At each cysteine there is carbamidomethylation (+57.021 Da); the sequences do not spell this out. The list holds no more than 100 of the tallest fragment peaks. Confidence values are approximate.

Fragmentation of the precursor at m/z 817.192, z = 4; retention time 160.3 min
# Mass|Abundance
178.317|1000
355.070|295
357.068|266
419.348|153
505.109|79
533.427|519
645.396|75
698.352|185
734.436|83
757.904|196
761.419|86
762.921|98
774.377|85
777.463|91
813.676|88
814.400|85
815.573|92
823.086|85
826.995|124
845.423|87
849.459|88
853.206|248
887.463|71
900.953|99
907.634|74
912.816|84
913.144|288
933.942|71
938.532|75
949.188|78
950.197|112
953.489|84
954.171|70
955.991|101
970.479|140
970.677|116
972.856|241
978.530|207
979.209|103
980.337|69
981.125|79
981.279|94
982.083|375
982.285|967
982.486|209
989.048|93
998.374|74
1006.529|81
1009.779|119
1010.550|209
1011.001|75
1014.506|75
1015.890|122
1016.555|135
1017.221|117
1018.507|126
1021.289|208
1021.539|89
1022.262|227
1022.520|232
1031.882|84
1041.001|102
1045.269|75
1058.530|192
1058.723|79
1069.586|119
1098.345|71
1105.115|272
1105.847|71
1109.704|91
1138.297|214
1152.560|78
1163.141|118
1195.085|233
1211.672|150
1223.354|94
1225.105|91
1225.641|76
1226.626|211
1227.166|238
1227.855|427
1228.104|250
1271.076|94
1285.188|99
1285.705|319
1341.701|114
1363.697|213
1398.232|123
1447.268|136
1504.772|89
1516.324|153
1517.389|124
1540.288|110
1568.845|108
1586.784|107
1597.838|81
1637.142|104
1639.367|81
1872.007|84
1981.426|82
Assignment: GYLSPYFVNKPDTMVAELDSPLILLVDKK
How sure: very strong
Modified residues: none
Calculated mass: 3264.7356 Da
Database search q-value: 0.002
Order not fixed by the main ion series: G1-Y2, P5-Y6, V8-N9, K10-M14, E17-D19, S20-L22, I23-V26
Peak assignments: 777.463 y14(2+) | 826.995 y15(2+) | 949.188 y25(3+) | 1015.890 y27(3+) | 1109.704 z10 | 1105.115 z20(2+) | 1211.672 z22(2+) | 972.856 z26(3+) | 1010.550 z27(3+) | 698.352 c6 | 845.423 c7 | 1058.530 c9 | 900.953 c16(2+) | 1228.104 c22(2+) | 1447.268 c26(2+) | 1504.772 c27(2+) | 1568.845 c28(2+) | 1152.560 b10-17

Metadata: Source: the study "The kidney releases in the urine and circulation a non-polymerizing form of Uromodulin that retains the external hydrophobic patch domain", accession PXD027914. Conditions of this sample: organism: Homo sapiens; method: Orbitrap Fusion Lumos, trypsin digest, EThcD. Protease for the digest: trypsin. Fragmentation was carried out by EThcD.